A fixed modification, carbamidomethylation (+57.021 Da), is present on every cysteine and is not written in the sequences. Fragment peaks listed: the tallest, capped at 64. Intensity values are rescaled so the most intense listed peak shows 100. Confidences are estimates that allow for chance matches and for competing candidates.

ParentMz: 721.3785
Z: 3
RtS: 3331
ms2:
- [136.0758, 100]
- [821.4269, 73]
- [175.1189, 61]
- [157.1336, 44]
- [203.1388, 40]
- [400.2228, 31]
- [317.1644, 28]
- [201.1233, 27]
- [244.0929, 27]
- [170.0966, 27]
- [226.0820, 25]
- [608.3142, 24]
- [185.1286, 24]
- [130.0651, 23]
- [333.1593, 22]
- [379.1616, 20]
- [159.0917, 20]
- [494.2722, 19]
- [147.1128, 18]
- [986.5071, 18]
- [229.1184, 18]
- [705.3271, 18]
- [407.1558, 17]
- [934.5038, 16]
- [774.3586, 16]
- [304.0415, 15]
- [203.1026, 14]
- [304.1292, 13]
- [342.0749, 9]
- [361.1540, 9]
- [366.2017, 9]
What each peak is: {"imm. Y": 136.0758, "y7": 821.4269, "y1": 175.1189, "a2": 157.1336, "y5": 608.3142, "b2": 185.1286, "y4": 494.2722, "b9": 986.5071, "y6-NH3": 705.3271, "y8": 934.5038, "b7": 774.3586}
Best hit: LAGYMHTLVQNLVNNGYVR 0.90
Modified residues: none; Formula: C96H152N28O27S; Calculated mass: 2161.1102 Da; Precursor mass error: +1.6 ppm; Explained intensity: 50%; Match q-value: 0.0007; Source protein: Phosphatidylcholine-sterol acyltransferase (LCAT, F6ZJP9); Protein positions: 141-159; Organism: Equus caballus; Neutral mass: 2161.114 Da; Order not fixed by the main ion series: L1-A2, G3-T7, L8-V9, Q10-N11, V13-N14, G16-V18

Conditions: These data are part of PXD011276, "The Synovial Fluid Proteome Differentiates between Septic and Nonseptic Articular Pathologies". The sample analysed here came from Equus caballus. Sample conditions: material: synovial fluid; health: healthy; collection: post mortem, abattoir; extract: ProteoMiner low-abundance protein enrichment, on-bead tryptic digest. The peptides come from proteins digested with trypsin. Data acquired on Q Exactive.